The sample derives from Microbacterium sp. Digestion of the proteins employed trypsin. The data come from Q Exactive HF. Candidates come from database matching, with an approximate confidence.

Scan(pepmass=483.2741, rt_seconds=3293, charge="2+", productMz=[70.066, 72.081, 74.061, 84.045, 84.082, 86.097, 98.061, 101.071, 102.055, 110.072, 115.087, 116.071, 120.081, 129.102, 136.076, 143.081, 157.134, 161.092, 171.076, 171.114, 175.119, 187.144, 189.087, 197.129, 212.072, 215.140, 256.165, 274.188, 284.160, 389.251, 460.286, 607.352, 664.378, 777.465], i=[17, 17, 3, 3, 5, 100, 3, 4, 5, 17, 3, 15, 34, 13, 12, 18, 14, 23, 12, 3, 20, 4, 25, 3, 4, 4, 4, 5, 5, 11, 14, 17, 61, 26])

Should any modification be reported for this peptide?
Modifications to report: none.

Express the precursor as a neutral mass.
964.534 Da, i.e. (m/z − 1.00728) × 2.

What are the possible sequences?
1. STLGFALTR [0.99]

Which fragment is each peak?
| m/z | ion |
|---|---|
| 175.119 | y1 |
| 389.251 | y3 |
| 460.286 | y4 |
| 607.352 | y5 |
| 664.378 | y6 |
| 777.465 | y7 |
| 189.087 | b2 |
| 171.076 | b2-H2O |
| 284.160 | b3-H2O |
| 161.092 | a2 |
| 171.114 | int. LG |
| 187.144 | int. TL-CO |
| 197.129 | int. TL-H2O |
| 215.140 | int. TL |
| 74.061 | Imm-T |
| 86.097 | Imm-L/I |
| 120.081 | Imm-F |